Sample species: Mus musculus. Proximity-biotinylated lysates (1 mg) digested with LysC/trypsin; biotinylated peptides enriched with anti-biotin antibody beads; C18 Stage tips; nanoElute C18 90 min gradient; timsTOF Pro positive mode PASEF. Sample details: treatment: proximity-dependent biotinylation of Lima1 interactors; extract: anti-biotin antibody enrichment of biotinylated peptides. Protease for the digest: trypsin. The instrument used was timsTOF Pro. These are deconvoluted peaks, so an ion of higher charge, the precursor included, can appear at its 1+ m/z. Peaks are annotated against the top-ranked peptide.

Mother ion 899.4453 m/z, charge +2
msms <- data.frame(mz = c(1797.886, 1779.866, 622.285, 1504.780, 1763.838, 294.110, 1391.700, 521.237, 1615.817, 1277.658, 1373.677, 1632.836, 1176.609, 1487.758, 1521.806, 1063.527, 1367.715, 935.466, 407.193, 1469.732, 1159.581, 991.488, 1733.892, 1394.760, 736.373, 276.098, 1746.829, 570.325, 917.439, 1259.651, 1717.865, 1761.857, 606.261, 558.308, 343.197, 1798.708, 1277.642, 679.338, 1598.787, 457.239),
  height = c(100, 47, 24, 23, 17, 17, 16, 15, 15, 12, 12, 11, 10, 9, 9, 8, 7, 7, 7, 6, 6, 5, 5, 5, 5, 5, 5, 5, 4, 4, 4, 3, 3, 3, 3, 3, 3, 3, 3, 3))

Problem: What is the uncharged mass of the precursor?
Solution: 1796.876 Da [(m/z − 1.00728) × 2].

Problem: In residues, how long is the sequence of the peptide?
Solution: Peptide length = 15 residues.

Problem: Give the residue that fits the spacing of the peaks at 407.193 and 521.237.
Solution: The difference is 114.044, which corresponds to asparagine (N), residue mass 114.043.

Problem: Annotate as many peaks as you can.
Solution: 276.098 y(2)-H2O, 294.110 y(2), 343.197 b(3), 407.193 y(3), 457.239 y(4)-CH4SO, 521.237 y(4), 622.285 y(5), 935.466 b(8), 991.488 y(8), 1063.527 b(9), 1159.581 b(10)-NH3, 1176.609 b(10), 1259.651 b(11)-H2O, 1277.658 b(11), 1373.677 b(12)-H2O, 1391.700 b(12), 1487.758 b(13)-NH3, 1504.780 b(13), 1615.817 b(14)-NH3, 1632.836 b(14), 1797.886 parent

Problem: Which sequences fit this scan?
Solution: QTIAHQQQQLTNLQM[+15.9949] 99%

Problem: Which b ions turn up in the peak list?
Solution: b3, b8, b9, b10, b11, b12, b13 and b14.